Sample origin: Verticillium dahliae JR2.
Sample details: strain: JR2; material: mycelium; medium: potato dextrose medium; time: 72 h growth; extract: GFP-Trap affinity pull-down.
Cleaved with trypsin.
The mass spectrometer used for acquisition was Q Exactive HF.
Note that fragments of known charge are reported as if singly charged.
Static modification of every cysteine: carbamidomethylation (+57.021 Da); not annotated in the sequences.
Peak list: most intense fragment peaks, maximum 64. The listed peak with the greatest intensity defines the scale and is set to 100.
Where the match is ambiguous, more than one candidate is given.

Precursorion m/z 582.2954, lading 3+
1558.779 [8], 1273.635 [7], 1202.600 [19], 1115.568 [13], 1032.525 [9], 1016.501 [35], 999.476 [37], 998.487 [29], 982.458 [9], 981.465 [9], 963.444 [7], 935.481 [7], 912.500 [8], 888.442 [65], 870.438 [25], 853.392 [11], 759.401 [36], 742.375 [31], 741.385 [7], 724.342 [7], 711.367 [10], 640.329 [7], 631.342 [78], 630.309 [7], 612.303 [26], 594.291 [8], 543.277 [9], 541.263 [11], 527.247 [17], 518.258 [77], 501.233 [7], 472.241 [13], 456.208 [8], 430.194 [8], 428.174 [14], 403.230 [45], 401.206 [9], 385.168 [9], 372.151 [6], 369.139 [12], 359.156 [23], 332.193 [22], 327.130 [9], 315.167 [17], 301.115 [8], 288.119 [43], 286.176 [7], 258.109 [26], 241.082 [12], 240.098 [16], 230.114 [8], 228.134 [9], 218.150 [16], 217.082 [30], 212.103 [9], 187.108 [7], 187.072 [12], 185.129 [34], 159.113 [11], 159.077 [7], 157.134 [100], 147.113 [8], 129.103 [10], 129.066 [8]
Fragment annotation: y1-18 at 129.103 | y1 at 147.113 | a2 at 157.134 | int AS at 159.077 | int SV-28 at 159.113 | b2 at 185.129 | int DA at 187.072 | int SV at 187.108 | int AAS-18 at 212.103 | int TD at 217.082 | y2 at 218.150 | int VQ at 228.134 | int AAS at 230.114 | int QE-18 at 240.098 | int QE at 258.109 | b3 at 286.176 | int TDA at 288.119 | int DAN at 301.115 | y3-17 at 315.167 | y3 at 332.193 | int TDAA at 359.156 | int DANA at 372.151 | b4 at 401.206 | y4 at 403.230 | b5 at 472.241 | y5-17 at 501.233 | y5 at 518.258 | b6 at 543.277 | b7-18 at 612.303 | b7 at 630.309 | y6 at 631.342 | b8-18 at 711.367 | y7-18 at 741.385 | y7-17 at 742.375 | y7 at 759.401 | y8-18 at 870.438 | y8 at 888.442 | y9-18 at 998.487 | y9-17 at 999.476 | y9 at 1016.501 | y10 at 1115.568 | y11 at 1202.600 | y12 at 1273.635
Call: AITDAASVQEQLDANAK
Posterior probability: 0.99
PTMs: none
Theoretical neutral mass: 1743.8639 Da
Error: +0.3 ppm
Backbone bonds with an ion: 15 of 16
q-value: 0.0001
Protein match: 5-methyltetrahydropteroyltriglutamate--homocysteine S-methyltransferase (BJF96_g7492, A0A2J8FR33)
Residues: 368-384
Species: Verticillium dahliae
Measured neutral mass: 1743.864 Da
Stretches of unproven order: A1-I2